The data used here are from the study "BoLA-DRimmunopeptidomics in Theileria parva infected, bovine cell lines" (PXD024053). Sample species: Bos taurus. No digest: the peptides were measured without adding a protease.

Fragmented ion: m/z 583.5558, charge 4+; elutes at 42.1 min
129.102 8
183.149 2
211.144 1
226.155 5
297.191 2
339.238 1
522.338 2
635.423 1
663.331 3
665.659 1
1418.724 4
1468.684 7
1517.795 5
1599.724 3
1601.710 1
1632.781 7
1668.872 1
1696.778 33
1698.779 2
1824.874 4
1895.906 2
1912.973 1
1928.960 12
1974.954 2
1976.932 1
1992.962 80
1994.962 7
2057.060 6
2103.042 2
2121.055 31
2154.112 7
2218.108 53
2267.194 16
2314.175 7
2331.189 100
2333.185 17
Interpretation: LPKPAKPMSQMRMATPM(ox)LMR, probability 0.65; LPKPAKPMSQMRMATPMLM(ox)R, probability 0.30
The fragments leave the site open.
Neutral mass: 2330.194 Da
Peak identities, assuming the first: 2331.189 (parent), 1992.962 (y17), 2218.108 (y19), 1696.778 (y14), 2121.055 (y18), 1928.960 (y17-CH4SO), 2154.112 (y19-CH4SO), 1632.781 (y14-CH4SO), 1468.684 (y12), 2057.060 (y18-CH4SO), 226.155 (internal PK), 1824.874 (y15), 663.331 (y5), 1599.724 (y13), 1895.906 (y16), 2103.042 (y18-H2O), 1974.954 (y17-H2O), 297.191 (internal KPA), 522.338 (internal PKPAK), 183.149 (a2), 1912.973 (b17), 211.144 (b2), 339.238 (b3), 1668.872 (b15), 635.423 (b6)